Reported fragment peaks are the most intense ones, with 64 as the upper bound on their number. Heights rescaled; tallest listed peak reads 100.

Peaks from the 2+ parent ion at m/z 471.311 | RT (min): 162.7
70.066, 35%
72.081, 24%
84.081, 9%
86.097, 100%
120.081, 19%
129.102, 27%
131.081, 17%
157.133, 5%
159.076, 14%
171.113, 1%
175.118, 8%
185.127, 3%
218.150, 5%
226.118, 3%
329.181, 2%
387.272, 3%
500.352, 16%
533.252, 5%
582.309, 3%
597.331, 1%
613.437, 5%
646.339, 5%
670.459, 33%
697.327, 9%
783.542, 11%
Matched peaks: 175.12 -> y1, 387.27 -> y3, 500.35 -> y4, 613.44 -> y5, 670.46 -> y6, 783.54 -> y7, 159.08 -> b2, 329.18 -> b4, 131.08 -> a2, 157.13 -> internal AL-CO, 171.11 -> internal LG, 185.13 -> internal AL, 72.08 -> imm V, 86.10 -> imm L/I
Shortlist:
#1 SALGIIVLR [99%]
Elemental formula: C43H80N12O11; Monoisotopic mass: 940.6070 Da; Explained intensity: 67%; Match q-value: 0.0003; Source protein: phosphoenolpyruvate--protein phosphotransferase (ptsP, Q88CN5); Protein's organism: Pseudomonas putida; Neutral mass: 940.607 Da; Stretches of unproven order: S1-A2, V7-L8

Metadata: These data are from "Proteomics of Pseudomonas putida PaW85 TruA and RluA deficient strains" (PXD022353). Sample: Pseudomonas putida KT2440. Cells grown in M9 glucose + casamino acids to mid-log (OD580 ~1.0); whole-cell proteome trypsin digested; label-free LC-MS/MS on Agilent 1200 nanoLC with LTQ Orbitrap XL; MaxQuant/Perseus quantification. The sample: strain: PaW85 (KT2440 isogenic); material: whole cells; genotype: truA deletion; medium: M9 glucose + casamino acids; time: mid-log phase. Digestion enzyme: trypsin. The instrument in this experiment was LTQ Orbitrap XL.